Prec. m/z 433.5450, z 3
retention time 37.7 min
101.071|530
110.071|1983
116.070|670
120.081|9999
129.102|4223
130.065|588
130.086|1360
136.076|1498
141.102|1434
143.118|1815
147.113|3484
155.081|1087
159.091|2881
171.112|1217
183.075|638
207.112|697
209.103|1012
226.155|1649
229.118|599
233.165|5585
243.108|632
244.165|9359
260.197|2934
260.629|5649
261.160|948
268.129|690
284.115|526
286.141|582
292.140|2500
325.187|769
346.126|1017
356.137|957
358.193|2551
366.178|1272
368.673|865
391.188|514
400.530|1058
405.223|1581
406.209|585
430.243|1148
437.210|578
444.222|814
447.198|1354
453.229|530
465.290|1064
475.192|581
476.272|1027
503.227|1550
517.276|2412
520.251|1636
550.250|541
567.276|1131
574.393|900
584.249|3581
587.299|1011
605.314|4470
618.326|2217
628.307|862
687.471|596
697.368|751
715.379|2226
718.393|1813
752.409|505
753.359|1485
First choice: M(+15.99)AHLDPTSWPK
Conf.: 0.99
Error: +0.5 ppm | Intensity explained: 46% | Backbone bonds with an ion: 7 of 10 | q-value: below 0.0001
Peak identities: y1 = 147.113; y2 = 244.165; y3 = 430.243; y4 = 517.276; y5 = 618.326; y6 = 715.379; y6(2+) = 358.193; b3 = 356.137; b5 = 584.249; y1-H2O = 129.102; y1-NH3 = 130.086; y2-H2O = 226.155; y3-NH3(2+) = 207.112; y6-H2O = 697.368; b2-CH4SO = 155.081; b3-CH4SO = 292.140; b4-CH4SO = 405.223; b5-CH4SO = 520.251; internal PTS-H2O = 268.129; internal PTS = 286.141; internal HLD = 366.178; internal AHLD = 437.210; H immonium = 110.071; W immonium = 159.091

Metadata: Species of origin: Maribacter sp. MAR_2009_72. Sample conditions: strain: MAR_2009_72 (DSM 29384); material: cells; medium: HaHa_100V with 0.3 g/L casamino acids; treatment: galactose; dose: 2 g/L; time: harvest at OD600 0.25. Proteins were proteolysed with trypsin. These are HCD spectra acquired on Q Exactive HF.